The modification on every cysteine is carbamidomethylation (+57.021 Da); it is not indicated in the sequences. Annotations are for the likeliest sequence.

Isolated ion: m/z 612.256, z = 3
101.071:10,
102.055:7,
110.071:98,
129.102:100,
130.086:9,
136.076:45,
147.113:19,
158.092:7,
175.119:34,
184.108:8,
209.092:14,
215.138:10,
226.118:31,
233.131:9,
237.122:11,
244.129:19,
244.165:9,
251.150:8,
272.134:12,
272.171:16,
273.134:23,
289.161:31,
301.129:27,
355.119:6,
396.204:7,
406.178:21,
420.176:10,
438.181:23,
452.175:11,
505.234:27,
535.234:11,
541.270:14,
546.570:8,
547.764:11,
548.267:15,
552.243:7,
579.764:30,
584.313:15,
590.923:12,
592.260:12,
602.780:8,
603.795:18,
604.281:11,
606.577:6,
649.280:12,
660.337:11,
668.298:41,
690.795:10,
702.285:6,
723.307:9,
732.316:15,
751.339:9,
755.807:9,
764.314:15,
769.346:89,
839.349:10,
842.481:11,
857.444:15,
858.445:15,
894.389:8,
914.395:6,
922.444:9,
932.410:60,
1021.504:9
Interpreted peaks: 102.06 imm. E | 110.07 imm. H | 136.08 imm. Y | 158.09 y1-NH3 | 175.12 y1 | 226.12 b2-H2O | 244.13 b2 | 272.13 y2-NH3 | 273.13 internal HY-CO | 289.16 y2 | 301.13 internal HY | 452.18 b8(2+) | 505.23 y4 | 535.23 y8(2+) | 590.92 precursor-CH4SO(3+) | 592.26 y10(2+) | 606.58 precursor-NH3(3+) | 649.28 y11(2+) | 668.30 y5 | 702.29 b7-CH4SO | 751.34 y6-H2O | 769.35 y6 | 839.35 b8-CH4SO | 914.40 y7-H2O | 932.41 y7
Best hit: DKM[+15.9949]M[+15.9949]NGGHYTYSENR
Confidence: firm, 98%
Modifications: oxidation on M3 and oxidation on M4; Calculated mass: 1833.7410 Da; Matched intensity: 54%; Order not shown by the fragments: D1-K2, S12-E13

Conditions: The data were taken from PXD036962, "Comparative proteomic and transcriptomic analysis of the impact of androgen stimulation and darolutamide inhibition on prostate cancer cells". Sample organism: Homo sapiens. Sample details: strain: VCaP; material: prostate cancer cell line. Cleavage enzyme: trypsin. Run on Q Exactive Plus, fragmented with HCD.